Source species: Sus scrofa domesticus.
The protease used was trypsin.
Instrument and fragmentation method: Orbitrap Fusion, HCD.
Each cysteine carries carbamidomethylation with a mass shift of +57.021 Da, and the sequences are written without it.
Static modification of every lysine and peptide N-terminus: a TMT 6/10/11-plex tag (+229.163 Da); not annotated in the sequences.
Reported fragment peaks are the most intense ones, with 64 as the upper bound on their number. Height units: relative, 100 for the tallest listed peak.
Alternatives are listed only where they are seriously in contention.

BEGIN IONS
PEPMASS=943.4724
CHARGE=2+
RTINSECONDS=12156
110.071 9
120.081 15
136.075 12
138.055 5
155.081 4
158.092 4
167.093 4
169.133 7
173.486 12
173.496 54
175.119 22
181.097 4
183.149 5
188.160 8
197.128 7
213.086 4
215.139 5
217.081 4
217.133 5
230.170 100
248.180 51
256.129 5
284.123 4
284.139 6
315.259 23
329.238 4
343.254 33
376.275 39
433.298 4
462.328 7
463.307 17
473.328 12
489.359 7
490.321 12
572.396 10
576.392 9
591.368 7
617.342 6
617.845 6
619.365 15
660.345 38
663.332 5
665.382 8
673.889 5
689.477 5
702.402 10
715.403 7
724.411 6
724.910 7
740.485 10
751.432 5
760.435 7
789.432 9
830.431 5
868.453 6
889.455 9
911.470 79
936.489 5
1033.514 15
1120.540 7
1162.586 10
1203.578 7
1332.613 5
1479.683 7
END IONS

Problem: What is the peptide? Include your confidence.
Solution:
- LFEM[+15.9949]SPFEPWTTR | almost certain

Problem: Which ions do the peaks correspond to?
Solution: 120.081: Imm-F, 158.092: y1-NH3+, 175.119: y1+, 230.170: tag ion, 315.259: a1+, 343.254: b1+, 462.328: a2+, 490.321: b2+, 591.368: a3+, 619.365: b3+, 660.345: y5+, 702.402: b4-CH4SO+, 789.432: b5-CH4SO+, 911.470: precursor-CH4SO++, 1033.514: y8+, 1120.540: y9+, 1203.578: y10-CH4SO+, 1332.613: y11-CH4SO+, 1479.683: y12-CH4SO+

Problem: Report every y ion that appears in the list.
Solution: y1, y5, y8 and y9.

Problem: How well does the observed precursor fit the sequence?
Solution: theoretical_mz=943.4714; error=+1.0 ppm.

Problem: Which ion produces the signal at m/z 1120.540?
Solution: m/z 1120.540 corresponds to y9+, i.e. the last 9 residues (SPFEPWTTR), charge 1+.